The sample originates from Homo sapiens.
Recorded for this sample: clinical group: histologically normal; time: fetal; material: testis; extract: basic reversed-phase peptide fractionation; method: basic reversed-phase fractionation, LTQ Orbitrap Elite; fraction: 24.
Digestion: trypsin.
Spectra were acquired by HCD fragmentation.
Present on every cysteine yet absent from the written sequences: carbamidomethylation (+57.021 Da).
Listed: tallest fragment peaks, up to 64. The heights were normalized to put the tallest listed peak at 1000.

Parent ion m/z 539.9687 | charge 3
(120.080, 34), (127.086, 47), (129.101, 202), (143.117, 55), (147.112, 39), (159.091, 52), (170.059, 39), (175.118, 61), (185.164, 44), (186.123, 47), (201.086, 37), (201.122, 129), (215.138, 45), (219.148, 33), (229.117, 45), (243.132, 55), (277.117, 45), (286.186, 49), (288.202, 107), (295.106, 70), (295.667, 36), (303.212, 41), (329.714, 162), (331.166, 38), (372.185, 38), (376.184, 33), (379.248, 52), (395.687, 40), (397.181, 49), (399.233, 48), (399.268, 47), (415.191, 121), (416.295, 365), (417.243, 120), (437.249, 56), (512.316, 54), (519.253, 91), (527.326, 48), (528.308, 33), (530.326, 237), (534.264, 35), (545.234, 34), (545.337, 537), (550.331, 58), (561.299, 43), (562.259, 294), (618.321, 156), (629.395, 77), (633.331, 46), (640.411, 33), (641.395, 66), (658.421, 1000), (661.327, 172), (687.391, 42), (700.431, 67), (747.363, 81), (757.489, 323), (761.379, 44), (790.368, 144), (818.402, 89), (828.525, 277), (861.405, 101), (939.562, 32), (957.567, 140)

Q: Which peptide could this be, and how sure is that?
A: [Carbamyl]-GGKEFVEAVLELRK
Assignment confidence: 99%

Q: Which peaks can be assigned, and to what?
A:
* 658.42 = y5
* 545.34 = y4
* 416.30 = y3
* 757.49 = y6
* 562.26 = b5
* 828.53 = y7
* 129.10 = y1-H2O
* 661.33 = b6
* 329.71 = y5++
* 790.37 = b7
* 957.57 = y8
* 201.12 = internal VE-CO
* 415.19 = b4
* 861.41 = b8
* 641.40 = y5-NH3
* 243.13 = internal LE
* 512.32 = internal LELR
* 379.25 = y6++
* 397.18 = b4-H2O
* 286.19 = y2-NH3
* 399.23 = internal ELR
* 527.33 = y4-H2O
* 399.27 = y3-NH3
* 186.12 = internal GK
* 633.33 = a6
* 215.14 = internal LE-CO
* 229.12 = internal VE
* 277.12 = internal EF
* 303.21 = y2
* 395.69 = b7++
* 147.11 = y1
* 331.17 = b6++
* 201.09 = internal EA
* 534.26 = a5
* 120.08 = immonium F
* 545.23 = b5-NH3
* 376.18 = internal EFV
* 528.31 = y4-NH3
* 640.41 = y5-H2O
* 939.56 = y8-H2O

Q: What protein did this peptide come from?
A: Core histone macro-H2A.1 (MACROH2A1, O75367), residues 234 to 247.

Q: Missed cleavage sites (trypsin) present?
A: 2 missed: after K3 and R13.

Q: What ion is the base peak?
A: m/z: 658.421 | Ion: y5 | Description: the last 5 residues (LELRK), charge 1+